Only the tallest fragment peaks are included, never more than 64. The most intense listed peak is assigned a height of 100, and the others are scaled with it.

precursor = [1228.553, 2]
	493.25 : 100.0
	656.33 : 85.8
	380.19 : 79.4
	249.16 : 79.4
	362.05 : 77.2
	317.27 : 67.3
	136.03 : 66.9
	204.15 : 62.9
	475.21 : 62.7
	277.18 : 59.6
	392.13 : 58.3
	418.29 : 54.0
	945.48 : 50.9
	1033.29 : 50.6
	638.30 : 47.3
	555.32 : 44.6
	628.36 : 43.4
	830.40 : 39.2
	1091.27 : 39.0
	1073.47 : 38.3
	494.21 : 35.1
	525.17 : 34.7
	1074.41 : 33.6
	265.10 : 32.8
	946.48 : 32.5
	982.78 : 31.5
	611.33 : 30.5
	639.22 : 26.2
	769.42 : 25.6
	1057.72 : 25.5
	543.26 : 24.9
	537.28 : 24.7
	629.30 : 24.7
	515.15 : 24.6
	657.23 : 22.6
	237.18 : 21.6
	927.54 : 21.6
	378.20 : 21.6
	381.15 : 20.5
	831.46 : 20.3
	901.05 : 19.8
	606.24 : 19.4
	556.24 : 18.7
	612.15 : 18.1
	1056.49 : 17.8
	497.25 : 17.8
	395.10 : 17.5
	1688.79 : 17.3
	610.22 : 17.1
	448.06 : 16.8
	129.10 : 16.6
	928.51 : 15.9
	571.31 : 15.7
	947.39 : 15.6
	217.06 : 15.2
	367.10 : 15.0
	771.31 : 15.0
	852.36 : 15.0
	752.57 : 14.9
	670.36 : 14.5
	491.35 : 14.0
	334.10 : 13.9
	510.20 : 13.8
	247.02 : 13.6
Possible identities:
* IYDTYIDEEQLQDC(+57.02)DHTIGK (confidence 99%)
PTMs: carbamidomethylation on C14
Elemental formula: C105H158N26O40S
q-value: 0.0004
Measured neutral mass: 2455.091 Da
Order not fixed by the main ion series: I1-Y2, D7-L11, G19-K20
Identified fragments:
129.10	y1-H2O
136.03	imm Y
204.15	y2
249.16	a2
277.18	b2
317.27	y3
392.13	b3
418.29	y4
475.21	b4-H2O
493.25	b4
494.21	b4 M+1
537.28	y5-H2O
555.32	y5
556.24	y5 M+1
628.36	a5
638.30	b5-H2O
639.22	b5-H2O M+1
656.33	b5
657.23	b5 M+1
670.36	y6
769.42	b6
830.40	y7
831.46	y7 M+1
901.05	y15^2
945.48	y8
946.48	y8 M+1
982.78	y16^2
1033.29	y17^2
1056.49	y9-NH3
1073.47	y9

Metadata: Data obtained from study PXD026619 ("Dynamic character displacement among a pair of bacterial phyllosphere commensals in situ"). The study's record names Rhizobium sp. Leaf68 and Sphingomonas sp. Leaf257. Cleavage enzyme: trypsin. The instrument was Orbitrap Fusion, and the fragmentation method was HCD. Fragment m/z values are accurate only to about 0.5.